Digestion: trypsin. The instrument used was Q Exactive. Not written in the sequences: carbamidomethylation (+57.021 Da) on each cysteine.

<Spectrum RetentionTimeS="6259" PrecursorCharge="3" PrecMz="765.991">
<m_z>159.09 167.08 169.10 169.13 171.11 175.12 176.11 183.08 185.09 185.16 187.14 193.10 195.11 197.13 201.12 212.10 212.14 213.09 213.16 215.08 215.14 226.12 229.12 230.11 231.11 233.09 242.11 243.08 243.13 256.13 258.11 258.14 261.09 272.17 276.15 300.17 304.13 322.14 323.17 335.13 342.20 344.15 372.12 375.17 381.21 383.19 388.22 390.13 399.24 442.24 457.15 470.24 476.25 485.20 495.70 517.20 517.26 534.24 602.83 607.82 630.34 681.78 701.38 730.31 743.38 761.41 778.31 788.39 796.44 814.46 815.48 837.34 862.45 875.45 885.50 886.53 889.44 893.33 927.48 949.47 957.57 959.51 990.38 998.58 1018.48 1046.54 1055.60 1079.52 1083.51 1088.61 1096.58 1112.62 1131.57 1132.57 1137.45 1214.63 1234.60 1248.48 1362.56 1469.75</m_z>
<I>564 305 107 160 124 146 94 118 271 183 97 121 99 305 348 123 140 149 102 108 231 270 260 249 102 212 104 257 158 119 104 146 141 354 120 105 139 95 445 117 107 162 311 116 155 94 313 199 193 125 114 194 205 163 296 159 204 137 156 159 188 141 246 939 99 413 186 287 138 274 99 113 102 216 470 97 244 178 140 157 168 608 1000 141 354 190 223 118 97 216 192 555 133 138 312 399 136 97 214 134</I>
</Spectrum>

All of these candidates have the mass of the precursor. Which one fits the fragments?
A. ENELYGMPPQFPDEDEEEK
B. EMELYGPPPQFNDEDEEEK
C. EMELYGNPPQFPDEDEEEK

C, EMELYGNPPQFPDEDEEEK.

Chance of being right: 99%
Interpreted peaks:
233.09: a2
243.08: b2-H2O
258.14: y2-H2O
261.09: b2
276.15: y2
323.17: PPQ internal
335.13: YGN internal
372.12: b3-H2O
390.13: b3
457.15: PDED internal
470.24: PPQF internal
485.20: b4-H2O
495.70: y8++
534.24: y4
681.78: y11++
730.31: y12++
778.31: y6
837.34: b7
893.33: y7
990.38: y8
1137.45: y9
1248.48: y10-NH3
1362.56: y11
Probably co-isolated: EAGYGGLALAIEGPSK (2+, m/z 766.90): b3 258.11, y4 388.22, y5 517.26, y6 630.34, y7 701.38, y8 814.46, y9 885.50, y10 998.58, y11 1055.60, y12 1112.62